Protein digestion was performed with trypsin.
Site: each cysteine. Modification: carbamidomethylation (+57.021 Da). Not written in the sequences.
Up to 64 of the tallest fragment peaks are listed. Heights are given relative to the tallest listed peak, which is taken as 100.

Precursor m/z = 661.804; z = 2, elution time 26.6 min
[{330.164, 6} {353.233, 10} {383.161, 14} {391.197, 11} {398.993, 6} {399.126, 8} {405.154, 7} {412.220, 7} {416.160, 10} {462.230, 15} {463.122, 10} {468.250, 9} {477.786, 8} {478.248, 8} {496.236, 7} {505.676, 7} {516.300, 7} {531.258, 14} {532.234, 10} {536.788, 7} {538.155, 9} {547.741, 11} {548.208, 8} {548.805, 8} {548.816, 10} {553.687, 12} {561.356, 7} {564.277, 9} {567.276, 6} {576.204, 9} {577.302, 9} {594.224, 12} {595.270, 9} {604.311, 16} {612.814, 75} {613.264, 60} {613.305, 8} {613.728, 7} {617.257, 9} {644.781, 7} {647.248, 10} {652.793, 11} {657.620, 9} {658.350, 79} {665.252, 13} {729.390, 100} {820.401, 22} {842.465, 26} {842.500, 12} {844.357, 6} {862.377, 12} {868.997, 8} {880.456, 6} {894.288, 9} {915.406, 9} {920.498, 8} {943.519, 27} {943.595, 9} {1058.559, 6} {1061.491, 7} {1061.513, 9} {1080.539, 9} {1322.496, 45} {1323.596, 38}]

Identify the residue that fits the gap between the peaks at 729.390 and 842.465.
Gap: 113.075 | Match: leucine or isoleucine (L/I) | Residue mass: 113.084

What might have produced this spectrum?
S[+79.9663]PDTLAPVASER (firm)

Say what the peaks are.
729.390  y7
658.350  y6
612.814  precursor-H3PO4^2
943.519  y9
842.465  y8
462.230  y4
383.161  b4-H3PO4
665.252  b6
594.224  b5
391.197  y3
652.793  precursor-H2O^2
647.248  b6-H2O
463.122  b4-H2O
576.204  b5-H2O
496.236  b5-H3PO4
1058.559  y10
330.164  int DTL
567.276  b6-H3PO4

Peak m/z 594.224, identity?
At m/z 594.224 the ion is b5, which denotes the first 5 residues (SPDTL), charge 1+.